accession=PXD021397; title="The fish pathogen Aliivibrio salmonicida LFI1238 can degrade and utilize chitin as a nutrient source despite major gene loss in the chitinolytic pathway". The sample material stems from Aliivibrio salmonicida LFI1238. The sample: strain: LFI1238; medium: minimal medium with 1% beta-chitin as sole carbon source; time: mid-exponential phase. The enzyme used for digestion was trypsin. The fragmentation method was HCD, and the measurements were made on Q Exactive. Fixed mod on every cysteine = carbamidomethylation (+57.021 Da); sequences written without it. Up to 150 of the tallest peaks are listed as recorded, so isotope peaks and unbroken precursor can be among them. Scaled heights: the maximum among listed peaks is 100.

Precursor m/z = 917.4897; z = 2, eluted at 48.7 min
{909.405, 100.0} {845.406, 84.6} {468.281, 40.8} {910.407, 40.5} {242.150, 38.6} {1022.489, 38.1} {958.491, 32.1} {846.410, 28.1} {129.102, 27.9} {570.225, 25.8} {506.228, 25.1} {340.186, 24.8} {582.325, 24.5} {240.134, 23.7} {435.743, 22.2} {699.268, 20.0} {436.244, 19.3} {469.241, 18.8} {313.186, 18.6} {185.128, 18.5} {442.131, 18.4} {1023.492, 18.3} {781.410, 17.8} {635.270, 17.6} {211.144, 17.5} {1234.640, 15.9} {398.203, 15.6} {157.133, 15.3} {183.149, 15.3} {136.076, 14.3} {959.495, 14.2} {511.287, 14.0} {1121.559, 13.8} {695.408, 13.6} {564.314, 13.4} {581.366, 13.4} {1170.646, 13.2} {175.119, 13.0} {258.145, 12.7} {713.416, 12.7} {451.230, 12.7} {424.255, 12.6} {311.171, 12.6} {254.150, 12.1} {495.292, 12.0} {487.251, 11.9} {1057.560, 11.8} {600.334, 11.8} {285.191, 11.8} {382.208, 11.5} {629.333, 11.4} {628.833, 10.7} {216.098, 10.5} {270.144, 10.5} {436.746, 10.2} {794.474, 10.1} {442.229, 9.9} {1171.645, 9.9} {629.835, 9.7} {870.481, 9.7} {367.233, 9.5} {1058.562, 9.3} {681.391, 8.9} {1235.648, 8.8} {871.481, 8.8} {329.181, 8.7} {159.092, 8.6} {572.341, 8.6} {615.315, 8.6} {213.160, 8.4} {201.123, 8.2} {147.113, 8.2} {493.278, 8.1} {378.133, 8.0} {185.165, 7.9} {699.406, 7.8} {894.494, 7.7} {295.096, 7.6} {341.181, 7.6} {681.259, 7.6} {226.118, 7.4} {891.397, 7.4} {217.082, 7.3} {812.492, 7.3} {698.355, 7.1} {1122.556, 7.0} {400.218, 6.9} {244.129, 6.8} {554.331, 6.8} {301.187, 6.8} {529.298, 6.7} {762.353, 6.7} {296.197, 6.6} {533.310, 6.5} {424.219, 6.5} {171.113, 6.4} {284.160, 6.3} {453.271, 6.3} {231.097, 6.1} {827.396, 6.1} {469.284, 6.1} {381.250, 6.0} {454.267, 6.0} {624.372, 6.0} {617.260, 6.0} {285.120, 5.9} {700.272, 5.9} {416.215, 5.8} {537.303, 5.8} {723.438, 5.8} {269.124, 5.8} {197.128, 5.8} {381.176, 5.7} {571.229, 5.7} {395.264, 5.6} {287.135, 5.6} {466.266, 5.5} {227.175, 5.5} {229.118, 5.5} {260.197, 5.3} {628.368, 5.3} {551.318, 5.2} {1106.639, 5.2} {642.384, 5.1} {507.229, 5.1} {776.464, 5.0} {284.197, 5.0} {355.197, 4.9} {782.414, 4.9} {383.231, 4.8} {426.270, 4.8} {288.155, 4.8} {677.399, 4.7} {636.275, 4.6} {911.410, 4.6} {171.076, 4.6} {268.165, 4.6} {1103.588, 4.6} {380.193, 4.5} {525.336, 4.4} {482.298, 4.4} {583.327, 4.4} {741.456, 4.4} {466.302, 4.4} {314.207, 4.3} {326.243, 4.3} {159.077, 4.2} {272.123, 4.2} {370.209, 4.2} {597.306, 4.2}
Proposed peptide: ALGASSILVLPIEKM[Oxidation]M[Oxidation]E
Certainty: secure, 99%
Modified residues: oxidation on M15 and oxidation on M16
Calculated monoisotopic mass: 1832.9628 Da
Error: +1.1 ppm
Explained intensity: 57%
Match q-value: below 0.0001
Protein match: ATP phosphoribosyltransferase (hisG, B6EJ87)
Position in protein: 282-298
Order not fixed by the main ion series: A1-L2, P11-I12, M16-E17
Peaks accounted for:
295.096 → y2
442.131 → y3
570.225 → y4
699.268 → y5
909.405 → y7
1022.489 → y8
1121.559 → y9
1234.640 → y10
185.128 → b2
242.150 → b3
313.186 → b4
400.218 → b5
487.251 → b6
600.334 → b7
713.416 → b8
812.492 → b9
231.097 → y2-CH4SO
378.133 → y3-CH4SO
506.228 → y4-CH4SO
635.270 → y5-CH4SO
681.259 → y5-H2O
845.406 → y7-CH4SO
891.397 → y7-H2O
958.491 → y8-CH4SO
1057.560 → y9-CH4SO
1170.646 → y10-CH4SO
382.208 → b5-H2O
469.241 → b6-H2O
582.325 → b7-H2O
695.408 → b8-H2O
794.474 → b9-H2O
157.133 → a2
285.191 → a4
572.341 → a7
216.098 → internal-GAS
270.144 → internal-SSI-H2O
288.155 → internal-SSI
296.197 → internal-SIL-H2O
314.207 → internal-SIL
326.243 → internal-ILV
329.181 → internal-LGAS
340.186 → internal-PIE
453.271 → internal-LPIE
468.281 → internal-PIEK
615.315 → internal-PIEKM[Oxidation]
762.353 → internal-PIEKM[Oxidation]M[Oxidation]
469.284 → internal-PIEK isotope
507.229 → y4-CH4SO isotope
571.229 → y4 isotope
583.327 → b7-H2O isotope
636.275 → y5-CH4SO isotope
700.272 → y5 isotope
846.410 → y7-CH4SO isotope
910.407 → y7 isotope
911.410 → y7 2nd isotope
959.495 → y8-CH4SO isotope
1023.492 → y8 isotope
1058.562 → y9-CH4SO isotope
1122.556 → y9 isotope
1171.645 → y10-CH4SO isotope
1235.648 → y10 isotope